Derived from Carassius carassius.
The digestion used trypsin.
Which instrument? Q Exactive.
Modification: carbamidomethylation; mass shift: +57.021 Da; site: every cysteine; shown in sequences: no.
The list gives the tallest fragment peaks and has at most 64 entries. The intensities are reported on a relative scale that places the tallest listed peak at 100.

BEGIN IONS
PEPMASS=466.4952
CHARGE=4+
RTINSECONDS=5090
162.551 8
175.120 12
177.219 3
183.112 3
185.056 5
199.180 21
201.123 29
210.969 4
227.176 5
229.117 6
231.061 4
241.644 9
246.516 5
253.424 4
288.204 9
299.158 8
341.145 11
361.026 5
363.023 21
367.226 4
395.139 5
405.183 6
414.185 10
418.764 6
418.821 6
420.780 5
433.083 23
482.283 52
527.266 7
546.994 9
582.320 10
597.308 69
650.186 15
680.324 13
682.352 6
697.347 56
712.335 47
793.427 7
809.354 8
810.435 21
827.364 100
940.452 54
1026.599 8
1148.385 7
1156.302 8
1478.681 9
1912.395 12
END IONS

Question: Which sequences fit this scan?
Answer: DLKPENILLDDN[Deamidated]GHIR
Estimated confidence: 0.99

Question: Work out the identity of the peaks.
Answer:
175.120 y1
288.204 y2
482.283 y4
241.644 y4 2+
597.308 y5
299.158 y5 2+
712.335 y6
827.364 y7
414.185 y7 2+
940.452 y8
527.266 y9 2+
229.117 b2
697.347 b6
810.435 b7
809.354 y7-H2O
405.183 y7-H2O 2+
680.324 b6-NH3
201.123 a2
199.180 internal IL-CO
227.176 internal IL
231.061 internal DD
341.145 internal PEN

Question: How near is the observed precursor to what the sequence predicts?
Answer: Theoretical m/z = 466.4956, thus error = -0.9 ppm.

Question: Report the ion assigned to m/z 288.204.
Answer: m/z 288.204 = y2; the last 2 residues (IR), charge 1+.